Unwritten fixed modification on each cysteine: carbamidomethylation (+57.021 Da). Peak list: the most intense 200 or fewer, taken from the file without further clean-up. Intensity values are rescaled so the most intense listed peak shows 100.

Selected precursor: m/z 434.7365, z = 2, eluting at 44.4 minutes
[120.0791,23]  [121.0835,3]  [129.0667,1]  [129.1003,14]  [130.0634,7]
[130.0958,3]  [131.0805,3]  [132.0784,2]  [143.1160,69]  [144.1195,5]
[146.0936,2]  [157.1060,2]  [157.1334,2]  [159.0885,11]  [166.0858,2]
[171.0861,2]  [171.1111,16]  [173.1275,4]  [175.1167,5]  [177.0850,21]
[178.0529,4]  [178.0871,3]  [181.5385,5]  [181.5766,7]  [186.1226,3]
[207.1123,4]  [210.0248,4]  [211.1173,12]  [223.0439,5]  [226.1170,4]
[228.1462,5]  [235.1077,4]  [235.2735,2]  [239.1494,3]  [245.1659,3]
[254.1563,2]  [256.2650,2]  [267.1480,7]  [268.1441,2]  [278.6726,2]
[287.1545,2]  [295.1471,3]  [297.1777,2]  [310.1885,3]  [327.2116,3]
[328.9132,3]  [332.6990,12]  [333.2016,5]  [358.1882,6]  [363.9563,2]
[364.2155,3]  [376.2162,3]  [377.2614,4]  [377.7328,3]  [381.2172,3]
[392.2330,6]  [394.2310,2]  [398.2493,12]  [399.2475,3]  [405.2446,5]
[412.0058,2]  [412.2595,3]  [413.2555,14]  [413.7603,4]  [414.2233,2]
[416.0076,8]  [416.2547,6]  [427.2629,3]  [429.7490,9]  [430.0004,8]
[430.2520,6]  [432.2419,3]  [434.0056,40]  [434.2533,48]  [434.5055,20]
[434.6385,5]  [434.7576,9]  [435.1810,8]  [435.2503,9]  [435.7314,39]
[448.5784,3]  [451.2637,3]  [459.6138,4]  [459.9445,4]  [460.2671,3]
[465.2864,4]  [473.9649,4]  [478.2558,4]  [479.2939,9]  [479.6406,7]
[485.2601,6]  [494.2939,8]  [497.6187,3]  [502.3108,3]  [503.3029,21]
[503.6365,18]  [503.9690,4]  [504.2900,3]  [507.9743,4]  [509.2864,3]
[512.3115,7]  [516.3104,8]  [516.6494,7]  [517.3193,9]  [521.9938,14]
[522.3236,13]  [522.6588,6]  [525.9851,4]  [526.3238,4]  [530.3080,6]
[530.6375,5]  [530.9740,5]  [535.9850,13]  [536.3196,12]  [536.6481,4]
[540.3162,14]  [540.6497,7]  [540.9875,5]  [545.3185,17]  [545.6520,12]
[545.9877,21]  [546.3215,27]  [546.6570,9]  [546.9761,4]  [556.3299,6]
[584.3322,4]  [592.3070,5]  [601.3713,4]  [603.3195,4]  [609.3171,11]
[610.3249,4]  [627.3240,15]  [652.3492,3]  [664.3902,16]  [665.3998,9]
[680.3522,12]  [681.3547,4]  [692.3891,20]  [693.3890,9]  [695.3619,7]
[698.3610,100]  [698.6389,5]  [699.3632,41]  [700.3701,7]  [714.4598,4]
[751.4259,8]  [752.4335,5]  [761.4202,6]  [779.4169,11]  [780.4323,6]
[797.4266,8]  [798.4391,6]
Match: AVARFFSA
How sure: very strong, 99%
Mods: none | Calculated monoisotopic mass: 867.4603 Da | Error: -2.1 ppm | Share of listed intensity explained: 36% | Bonds covered: 7 of 7
Matched peaks: imm(F) (120.0791); imm(F) isotope (121.0835); a2+ (143.1160); a2+ isotope (144.1195); b2+ (171.1111); y2+ (177.0850); y2+ isotope (178.0871); internal VAR (327.2116); b4-NH3+ (381.2172); b4+ (398.2493); a5+ (517.3193); b5+ (545.3185); y5-H2O+ (609.3171); y5-H2O+ isotope (610.3249); y5+ (627.3240); a6+ (664.3902); a6+ isotope (665.3998); y6-H2O+ (680.3522); y6-H2O+ isotope (681.3547); b6+ (692.3891); b6+ isotope (693.3890); y6+ (698.3610); y6+ isotope (699.3632); y6+ 2nd isotope (700.3701); a7+ (751.4259); a7+ isotope (752.4335); b7+ (779.4169); y7+ (797.4266)

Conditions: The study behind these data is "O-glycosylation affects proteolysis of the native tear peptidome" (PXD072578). The sample under study is from Homo sapiens. Conditions of this sample: material: tear fluid; extract: endogenous peptides (10 kDa filtrate). The peptides were analyzed without enzymatic digestion. Instrument: Orbitrap Eclipse, HCD.